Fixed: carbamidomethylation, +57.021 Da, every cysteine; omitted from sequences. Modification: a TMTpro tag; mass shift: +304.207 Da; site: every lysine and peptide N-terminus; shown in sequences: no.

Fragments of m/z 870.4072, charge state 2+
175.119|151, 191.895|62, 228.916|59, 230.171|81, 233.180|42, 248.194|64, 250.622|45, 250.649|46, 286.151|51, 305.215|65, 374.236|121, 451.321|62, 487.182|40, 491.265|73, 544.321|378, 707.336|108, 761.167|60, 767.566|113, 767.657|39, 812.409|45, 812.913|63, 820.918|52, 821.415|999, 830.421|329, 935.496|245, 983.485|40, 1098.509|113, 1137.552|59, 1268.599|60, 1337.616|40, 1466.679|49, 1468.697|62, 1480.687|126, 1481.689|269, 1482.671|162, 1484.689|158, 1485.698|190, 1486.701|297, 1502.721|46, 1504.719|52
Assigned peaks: 821.415: parent-H3PO4²⁺, 544.321: y4, 935.496: y7, 175.119: y1, 1098.509: b7-H3PO4, 707.336: b4-H3PO4, 305.215: intact tag, 1268.599: y10, 1137.552: y9, 286.151: y2-NH3, 983.485: b6-H3PO4
Peptide call: S[Phospho]MSDLYDLQQR (prob. 99%)
Modified residues: phosphorylation on S1; Elemental formula: C64[13C]7H116N17[15N]2O27PS; Error: +4.4 ppm; Share of listed intensity explained: 44%; Cleavages seen: 5 of 10; Taxon: Mus musculus; Measured neutral mass: 1738.800 Da

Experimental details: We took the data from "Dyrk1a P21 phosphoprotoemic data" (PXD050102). The sample was sourced from Mus musculus. Experimental condition: material: whole brain; time: postnatal day 21; extract: phosphopeptide immunoaffinity enrichment. Digestion protease: trypsin. The peptide ions were fragmented by HCD; the mass spectrometer was Orbitrap Fusion.